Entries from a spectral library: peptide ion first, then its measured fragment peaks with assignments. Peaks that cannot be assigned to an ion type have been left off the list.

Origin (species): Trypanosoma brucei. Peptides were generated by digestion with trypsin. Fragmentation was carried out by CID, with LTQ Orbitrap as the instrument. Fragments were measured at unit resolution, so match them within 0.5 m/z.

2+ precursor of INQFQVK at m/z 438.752
211.09,"134" "b2-NH3";228.03,"364" "b2";246.30,"118" "y2";325.16,"282" "y5++";356.11,"136" "b3"
382.40,"194" "y6++";503.17,"52" "b4";521.33,"557" "y4";522.29,"55" "y4 13C";614.32,"53" "b5-NH3"
632.36,"123" "y5-NH3";649.39,"999" "y5";650.37,"235" "y5 13C";730.47,"224" "b6";763.44,"465" "y6"
764.54,"85" "y6 13C"
Match confidence: 98%

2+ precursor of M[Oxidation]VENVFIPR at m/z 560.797
247.21,"74" "b2";272.23,"999" "y2";358.32,"46" "b3-H2O";385.30,"611" "y3";386.41,"43" "y3 13C"
532.44,"739" "y4";533.40,"80" "y4 13C";589.30,"359" "b5";590.16,"90" "b5 13C";631.45,"215" "y5"
719.31,"237" "b6-NH3";745.45,"226" "y6";746.51,"114" "y6 13C";849.34,"763" "b7";850.45,"303" "b7 13C"
874.53,"398" "y7";875.64,"101" "y7 13C"
Match confidence: 99%

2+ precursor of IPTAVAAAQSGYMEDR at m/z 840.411
482.50,"70" "b5";493.36,"83" "y8++";525.32,"62" "a6";550.25,"255" "y4";553.27,"72" "b6"
624.42,"118" "b7";649.47,"97" "y12++";695.21,"247" "y5-H2O or b8";713.34,"100" "y5";770.41,"628" "y6"
771.39,"76" "y6 13C";783.89,"118" "y15++";823.30,"690" "b9";857.35,"128" "y7";858.53,"84" "y7 13C"
893.49,"74" "b10-NH3";967.53,"65" "b11";968.38,"345" "y8-NH3";985.39,"457" "y8";986.53,"118" "y8 13C"
1056.47,"999" "y9";1057.32,"196" "y9 13C";1127.51,"802" "y10";1128.46,"216" "y10 13C";1198.61,"866" "y11"
1199.46,"153" "y11 13C";1372.55,"102" "b14-H2O";1469.67,"108" "y14"
Match confidence: 99%

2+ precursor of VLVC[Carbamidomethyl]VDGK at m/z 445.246
185.02,"124" "a2";204.29,"36" "y2";213.19,"158" "b2";312.18,"49" "b3";319.19,"66" "y3"
339.07,"109" "y6++";578.22,"150" "y5";579.38,"43" "y5 13C";677.32,"999" "y6";678.46,"216" "y6 13C"
686.19,"88" "b6"
Match confidence: 99%